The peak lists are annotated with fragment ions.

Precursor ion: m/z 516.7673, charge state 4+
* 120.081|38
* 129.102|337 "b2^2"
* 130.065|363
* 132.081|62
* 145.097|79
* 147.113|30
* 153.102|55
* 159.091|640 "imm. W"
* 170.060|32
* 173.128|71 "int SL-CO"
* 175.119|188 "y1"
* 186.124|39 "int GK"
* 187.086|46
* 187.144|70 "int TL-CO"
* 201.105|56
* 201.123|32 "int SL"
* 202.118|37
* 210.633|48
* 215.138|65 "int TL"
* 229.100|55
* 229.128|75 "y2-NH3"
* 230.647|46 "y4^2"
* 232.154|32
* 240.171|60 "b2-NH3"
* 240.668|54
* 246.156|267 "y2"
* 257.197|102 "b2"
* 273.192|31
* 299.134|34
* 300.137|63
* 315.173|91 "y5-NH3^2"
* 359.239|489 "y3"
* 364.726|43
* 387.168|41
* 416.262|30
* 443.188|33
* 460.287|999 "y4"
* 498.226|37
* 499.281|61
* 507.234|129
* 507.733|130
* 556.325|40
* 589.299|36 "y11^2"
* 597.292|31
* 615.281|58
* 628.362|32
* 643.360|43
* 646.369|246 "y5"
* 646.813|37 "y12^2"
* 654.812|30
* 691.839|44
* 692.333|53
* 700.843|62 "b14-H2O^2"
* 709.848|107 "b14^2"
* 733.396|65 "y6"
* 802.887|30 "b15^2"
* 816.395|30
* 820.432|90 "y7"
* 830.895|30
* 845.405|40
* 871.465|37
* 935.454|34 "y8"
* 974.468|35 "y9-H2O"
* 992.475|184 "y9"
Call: KKPM[+15.9949]ASLDGKGDSSWTLAR - near certain
PTMs: oxidation on M4
Error: -3.3 ppm
Intensity explained: 68%
Backbone bonds with an ion: 12 of 18
Protein: Leucine-rich repeats and immunoglobulin-like domains protein 1 (LRIG1, Q96JA1)
Neutral mass: 2063.040 Da

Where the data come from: Sampled organism(s): Homo sapiens. The enzyme used for digestion was trypsin. MS2 fragmentation method: HCD.